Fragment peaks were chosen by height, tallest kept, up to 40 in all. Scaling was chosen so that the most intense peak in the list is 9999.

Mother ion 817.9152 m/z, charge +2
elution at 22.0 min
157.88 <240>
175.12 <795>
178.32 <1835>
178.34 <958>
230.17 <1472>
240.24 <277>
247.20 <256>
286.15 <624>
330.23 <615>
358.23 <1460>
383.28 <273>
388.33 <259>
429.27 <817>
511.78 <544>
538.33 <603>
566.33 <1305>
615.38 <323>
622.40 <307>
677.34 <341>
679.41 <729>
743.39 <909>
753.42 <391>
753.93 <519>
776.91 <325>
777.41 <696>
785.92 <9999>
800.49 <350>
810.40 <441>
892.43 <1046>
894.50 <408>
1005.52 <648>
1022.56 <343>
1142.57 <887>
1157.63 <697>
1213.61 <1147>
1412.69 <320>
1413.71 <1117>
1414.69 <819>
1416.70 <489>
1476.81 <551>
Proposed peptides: {"[TMT6plex]-QAHLTNQYM[Oxidation]QR": "99%"}
Modified residues: a TMT 6/10/11-plex tag on the N-terminus and oxidation on M9; Molecular formula: C66[13C]4H112N21[15N]O21S; Theoretical neutral mass: 1633.8198 Da; Precursor mass error: -2.4 ppm; Share of listed intensity explained: 65%; Bonds covered: 7 of 10; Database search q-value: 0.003; Protein's organism: Homo sapiens; Order not fixed by the main ion series: T5-N6, Y8-Q10
Matched peaks: 175.12 is y1 | 230.17 is whole tag | 286.15 is y2-NH3 | 330.23 is a1 | 358.23 is b1 | 429.27 is b2 | 511.78 is b7^2+ | 538.33 is a3 | 566.33 is b3 | 679.41 is b4 | 785.92 is precursor-CH4SO^2+ | 892.43 is y7-CH4SO | 894.50 is b6 | 1005.52 is b7-NH3 | 1022.56 is b7 | 1142.57 is y9-CH4SO | 1213.61 is y10-CH4SO

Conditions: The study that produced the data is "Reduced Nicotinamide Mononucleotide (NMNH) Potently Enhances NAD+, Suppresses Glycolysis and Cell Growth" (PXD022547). The sample was taken from Homo sapiens. Conditions of this sample: material: cultured cells. Peptides were produced with trypsin as the protease. Instrument used: Orbitrap Fusion Lumos. Fragmentation used: HCD.